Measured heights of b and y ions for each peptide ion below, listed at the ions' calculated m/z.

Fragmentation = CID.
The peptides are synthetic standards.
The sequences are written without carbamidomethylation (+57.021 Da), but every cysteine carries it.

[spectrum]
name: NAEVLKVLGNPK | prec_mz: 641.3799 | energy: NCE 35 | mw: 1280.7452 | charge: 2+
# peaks
186.087,7[b_2] 244.166,38[y_2] 315.130,24[b_3] 358.208,10[y_3] 414.198,28[b_4] 415.230,34[y_4]
434.269,7[b_8++] 462.779,3[b_9++] 484.319,17[y_9++] 519.801,17[b_10++] 527.282,28[b_5] 528.314,41[y_5]
548.840,28[y_10++] 568.327,14[b_11++] 584.358,48[y_11++] 627.382,100[y_6] 655.377,14[b_6] 754.446,14[b_7]
755.477,76[y_7] 867.530,31[b_8] 868.561,83[y_8] 924.551,14[b_9] 967.630,34[y_9] 1038.594,24[b_10]
1096.672,14[y_10] 1135.647,14[b_11]

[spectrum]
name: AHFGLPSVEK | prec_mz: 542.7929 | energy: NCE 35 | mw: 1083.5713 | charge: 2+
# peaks
209.103,38[b_2] 276.155,2[y_2] 356.172,28[b_3] 413.193,3[b_4] 507.274,26[y_9++] 526.277,16[b_5]
559.309,20[y_5] 672.393,4[y_6] 729.414,52[y_7] 809.430,3[b_8] 876.483,100[y_8] 938.473,5[b_9]

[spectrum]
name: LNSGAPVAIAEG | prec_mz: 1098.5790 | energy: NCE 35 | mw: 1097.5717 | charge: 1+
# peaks
639.346,13[b_7] 656.361,100[y_7] 710.383,12[b_8] 727.398,4[y_8] 784.420,1[y_9] 823.467,88[b_9]
871.452,23[y_10] 894.504,42[b_10] 985.495,4[y_11] 1023.547,93[b_11]

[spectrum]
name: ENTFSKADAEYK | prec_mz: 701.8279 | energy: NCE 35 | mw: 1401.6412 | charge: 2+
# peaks
310.176,100[y_2] 456.227,6[y_8++] 510.256,81[y_4] 529.761,6[y_9++] 580.285,56[y_10++] 625.283,19[y_5]
628.775,12[b_11++] 637.307,50[y_11++] 696.320,25[y_6] 824.415,25[y_7] 893.400,62[b_8] 911.447,69[y_8]
964.437,6[b_9] 1058.515,44[y_9] 1093.480,81[b_10] 1159.563,19[y_10] 1256.543,19[b_11]

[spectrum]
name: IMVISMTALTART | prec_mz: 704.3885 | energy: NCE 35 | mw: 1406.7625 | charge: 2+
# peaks
245.132,2[b_2] 276.167,2[y_2] 344.200,4[b_3] 347.204,4[y_3] 367.214,1[y_7++] 432.734,2[y_8++]
448.251,11[y_4] 457.284,4[b_4] 532.792,2[y_10++] 544.316,4[b_5] 561.336,8[y_5] 582.326,3[y_11++]
632.373,7[y_6] 644.859,100[b_12++] 647.846,6[y_12++] 675.357,6[b_6] 733.420,6[y_7] 776.404,3[b_7]
847.442,6[b_8] 864.461,4[y_8] 951.493,9[y_9] 960.526,7[b_9] 1061.573,5[b_10] 1064.577,5[y_10]
1132.610,2[b_11] 1163.645,4[y_11]

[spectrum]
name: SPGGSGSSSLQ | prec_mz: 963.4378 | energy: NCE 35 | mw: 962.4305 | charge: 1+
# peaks
386.167,3[b_5] 434.225,4[y_4] 443.188,12[b_6] 521.257,3[y_5] 530.221,16[b_7] 578.278,7[y_6]
617.253,10[b_8] 665.310,7[y_7] 704.285,18[b_9] 722.332,19[y_8] 779.353,70[y_9] 817.369,100[b_10]
876.406,16[y_10]

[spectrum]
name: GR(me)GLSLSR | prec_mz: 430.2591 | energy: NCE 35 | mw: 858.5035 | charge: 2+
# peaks
175.119,40[y_1] 228.146,12[b_2] 262.151,7[y_2] 285.167,7[b_3] 343.203,2[b_7++] 375.235,7[y_3]
398.251,10[b_4] 401.748,9[y_7++] 462.267,25[y_4] 485.283,15[b_5] 575.351,18[y_5] 598.367,54[b_6]
632.373,100[y_6] 685.399,62[b_7]

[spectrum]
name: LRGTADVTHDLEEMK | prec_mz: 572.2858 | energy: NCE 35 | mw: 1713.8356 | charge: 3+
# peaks
270.192,1[b_2] 278.153,20[y_2] 357.201,1[b_7++] 407.196,3[y_3] 407.725,3[b_8++] 451.208,24[y_7++]
476.254,6[b_9++] 499.299,2[b_5] 501.732,9[y_8++] 533.767,23[b_10++] 536.238,5[y_4] 551.266,43[y_9++]
590.309,7[b_11++] 608.779,1[y_10++] 614.326,37[b_6] 649.323,8[y_5] 654.831,25[b_12++] 713.394,12[b_7]
719.352,100[b_13++] 723.332,5[y_13++] 764.349,18[y_6] 784.872,12[b_14++] 801.383,2[y_14++] 814.442,14[b_8]
901.408,11[y_7] 951.501,2[b_9] 1002.456,3[y_8]

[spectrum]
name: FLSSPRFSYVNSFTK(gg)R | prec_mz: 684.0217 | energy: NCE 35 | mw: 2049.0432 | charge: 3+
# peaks
259.656,1[y_3++] 261.160,16[b_2] 333.190,2[y_4++] 348.192,3[b_3] 376.706,4[y_5++] 417.257,9[y_2]
418.227,3[b_7++] 433.728,9[y_6++] 435.224,1[b_4] 461.743,1[b_8++] 483.262,8[y_7++] 518.305,38[y_3]
532.277,2[b_5] 543.274,6[b_9++] 564.793,3[y_8++] 592.809,15[b_10++] 608.309,3[y_9++] 649.830,8[b_11++]
665.373,36[y_4] 688.378,1[b_6] 693.346,5[b_12++] 752.405,25[y_5] 759.894,1[y_11++] 766.880,5[b_13++]
808.421,23[y_12++] 817.404,3[b_14++] 835.446,3[b_7] 851.937,12[y_13++] 866.448,31[y_6] 895.453,100[y_14++]
922.478,3[b_8] 938.473,8[b_15++] 951.995,9[y_15++] 965.516,2[y_7] 1085.542,11[b_9] 1184.610,9[b_10]
1298.653,2[b_11]

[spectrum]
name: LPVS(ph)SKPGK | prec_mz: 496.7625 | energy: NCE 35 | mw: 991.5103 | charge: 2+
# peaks
147.113,3[y_1] 204.134,2[y_2] 211.144,9[b_2] 215.145,1[y_4++] 258.661,1[y_5++] 301.187,49[y_3]
310.213,13[b_3] 391.694,36[y_7++] 395.199,3[b_7++] 423.710,3[b_8++] 429.282,7[y_4] 440.220,100[y_8++]
477.211,13[b_4] 516.314,4[y_5] 564.243,3[b_5] 683.312,12[y_6] 692.338,36[b_6] 782.381,14[y_7]
846.412,4[b_8] 879.434,4[y_8]

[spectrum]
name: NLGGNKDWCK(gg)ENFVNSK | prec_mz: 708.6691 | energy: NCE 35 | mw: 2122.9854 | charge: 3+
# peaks
228.134,5[b_2] 234.145,2[y_2] 285.156,1[b_3] 348.188,7[y_3] 447.256,7[y_4] 456.220,1[b_5]
540.278,6[y_8++] 584.315,2[b_6] 594.325,8[y_5] 620.293,5[y_9++] 644.299,8[b_10++] 699.342,12[b_7]
713.333,2[y_10++] 765.841,3[b_12++] 770.846,2[y_11++] 834.894,4[y_12++] 837.410,13[y_7] 839.376,5[b_13++]
885.421,4[b_8] 888.910,8[b_14++] 891.915,8[y_13++] 920.426,10[y_14++] 945.931,3[b_15++] 948.937,100[y_15++]
989.447,3[b_16++] 1005.479,1[y_16++] 1045.452,3[b_9] 1079.548,4[y_8]

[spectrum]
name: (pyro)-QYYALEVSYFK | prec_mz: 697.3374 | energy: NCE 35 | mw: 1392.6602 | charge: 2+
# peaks
275.103,2[b_2] 294.181,8[y_2] 322.176,1[y_5++] 386.697,2[y_6++] 438.166,19[b_3] 443.239,2[y_7++]
457.245,30[y_3] 478.758,2[y_8++] 509.203,63[b_4] 544.277,64[y_4] 560.290,20[y_9++] 622.287,62[b_5]
641.821,7[y_10++] 643.345,65[y_5] 751.330,51[b_6] 772.388,100[y_6] 850.398,54[b_7] 885.472,38[y_7]
937.430,24[b_8] 956.509,12[y_8] 1100.494,1[b_9] 1119.572,2[y_9] 1247.562,12[b_10]

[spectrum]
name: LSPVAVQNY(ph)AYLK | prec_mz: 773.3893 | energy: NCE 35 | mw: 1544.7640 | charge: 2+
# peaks
397.245,2[b_4] 423.260,2[y_3] 468.282,4[b_5] 494.297,1[y_4] 567.350,7[b_6] 673.331,100[y_11++]
695.409,2[b_7] 716.847,4[y_12++] 737.327,2[y_5] 851.370,5[y_6] 979.428,4[y_7] 1078.497,13[y_8]
1123.518,2[b_10] 1149.534,15[y_9] 1286.582,2[b_11] 1345.655,1[y_11] 1399.666,2[b_12]

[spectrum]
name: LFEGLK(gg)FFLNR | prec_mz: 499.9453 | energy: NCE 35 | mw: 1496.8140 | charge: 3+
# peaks
175.119,2[y_1] 201.627,3[y_3++] 261.160,31[b_2] 275.161,10[y_4++] 289.162,15[y_2] 348.695,26[y_5++]
390.202,33[b_3] 401.727,6[b_6++] 402.246,89[y_3] 447.224,9[b_4] 469.764,35[y_6++] 475.261,14[b_7++]
526.306,8[y_7++] 549.314,83[y_4] 554.817,35[y_8++] 560.308,42[b_5] 605.337,5[b_9++] 619.338,100[y_9++]
662.358,3[b_10++] 692.872,24[y_10++] 696.383,37[y_5] 802.446,13[b_6] 949.514,6[b_7]